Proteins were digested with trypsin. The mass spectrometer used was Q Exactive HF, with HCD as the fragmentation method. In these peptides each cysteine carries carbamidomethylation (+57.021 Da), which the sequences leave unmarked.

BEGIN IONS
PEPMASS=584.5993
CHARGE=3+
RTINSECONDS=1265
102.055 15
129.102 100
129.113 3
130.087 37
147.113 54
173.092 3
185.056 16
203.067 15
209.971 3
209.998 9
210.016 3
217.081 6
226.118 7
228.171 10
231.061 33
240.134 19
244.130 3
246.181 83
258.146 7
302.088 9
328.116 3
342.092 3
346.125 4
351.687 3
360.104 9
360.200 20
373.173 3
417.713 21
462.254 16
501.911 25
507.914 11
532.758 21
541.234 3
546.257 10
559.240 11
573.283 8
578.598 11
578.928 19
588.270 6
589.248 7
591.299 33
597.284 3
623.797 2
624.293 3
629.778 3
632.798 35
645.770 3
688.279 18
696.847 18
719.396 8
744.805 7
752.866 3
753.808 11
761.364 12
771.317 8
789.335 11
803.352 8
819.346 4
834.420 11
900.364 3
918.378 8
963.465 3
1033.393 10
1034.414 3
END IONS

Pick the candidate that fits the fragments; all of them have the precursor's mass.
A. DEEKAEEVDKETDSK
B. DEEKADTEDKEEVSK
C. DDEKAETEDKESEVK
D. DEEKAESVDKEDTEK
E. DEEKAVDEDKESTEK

C.

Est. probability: 99%
Ion assignments:
imm E: 102.055
y1-18: 129.102
y1-17: 130.087
y1: 147.113
a2: 203.067
int ES: 217.081
y2-18: 228.171
b2: 231.061
int EK-18: 240.134
int DK: 244.130
y2: 246.181
int EK: 258.146
int TED-18: 328.116
b3-18: 342.092
int TED: 346.125
y6-17^2: 351.687
b3: 360.104
y6^2: 360.200
int DEK: 373.173
y7^2: 417.713
y4: 462.254
y13^3: 507.914
y9^2: 532.758
y14^3: 546.257
b5: 559.240
y5-18: 573.283
prec-18^3: 578.598
prec-17^3: 578.928
y10-18^2: 588.270
y5: 591.299
y10^2: 597.284
y11-18^2: 623.797
y11-17^2: 624.293
y11^2: 632.798
b11^2: 645.770
b6: 688.279
y12^2: 696.847
y6: 719.396
b13-18^2: 744.805
b13^2: 753.808
y13^2: 761.364
b7-18: 771.317
b7: 789.335
b14^2: 803.352
y7: 834.420
b8-18: 900.364
b8: 918.378
y8: 963.465
b9: 1033.393